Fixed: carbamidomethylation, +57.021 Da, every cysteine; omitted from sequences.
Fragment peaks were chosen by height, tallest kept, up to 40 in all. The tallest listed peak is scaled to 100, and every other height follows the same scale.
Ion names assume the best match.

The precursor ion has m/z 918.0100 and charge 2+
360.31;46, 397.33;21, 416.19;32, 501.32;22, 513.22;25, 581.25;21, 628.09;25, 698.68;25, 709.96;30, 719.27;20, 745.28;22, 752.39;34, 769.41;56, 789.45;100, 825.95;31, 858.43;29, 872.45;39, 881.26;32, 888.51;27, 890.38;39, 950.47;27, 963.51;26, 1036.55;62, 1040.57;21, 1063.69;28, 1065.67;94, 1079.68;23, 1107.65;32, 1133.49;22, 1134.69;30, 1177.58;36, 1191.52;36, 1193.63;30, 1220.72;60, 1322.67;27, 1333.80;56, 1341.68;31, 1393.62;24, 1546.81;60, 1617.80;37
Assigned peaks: y4 (360.31), b6 (513.22), b8-18 (752.39), y17^2+ (825.95), b10 (1036.55), y11 (1065.67), a11 (1079.68), b11 (1107.65), y12 (1193.63), b12 (1220.72), y13 (1322.67), b13 (1333.80), y14 (1393.62), b16 (1546.81), b17 (1617.80)
Possible sequences:
* IAGVTAEQHEAILAAAAAK (confidence 0.99)
Chemical formula: C80H135N23O26
Monoisotopic mass: 1833.9949 Da
Backbone bonds with an ion: 12 of 18
Stretches of unproven order: I1-A2, G3-T5, H9-E10, A18-K19

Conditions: Sample: Leishmania donovani. Mid-log promastigotes lysed in SDS/urea buffer; S-Trap trypsin digestion or short-run SDS-PAGE in-gel digestion with trypsin or chymotrypsin; C18 desalting; nanoLC (180 min gradient, C18) on LTQ-Orbitrap Velos Pro, top-20 DDA with dynamic exclusion. Recorded for this sample: strain: HU3; material: promastigote cells; time: mid-logarithmic growth phase; medium: RPMI with 10% fetal bovine serum and hemin. The protein sample was treated with trypsin for digestion. Analysis was carried out on LTQ Orbitrap Velos. Fragment m/z values are accurate only to about 0.5.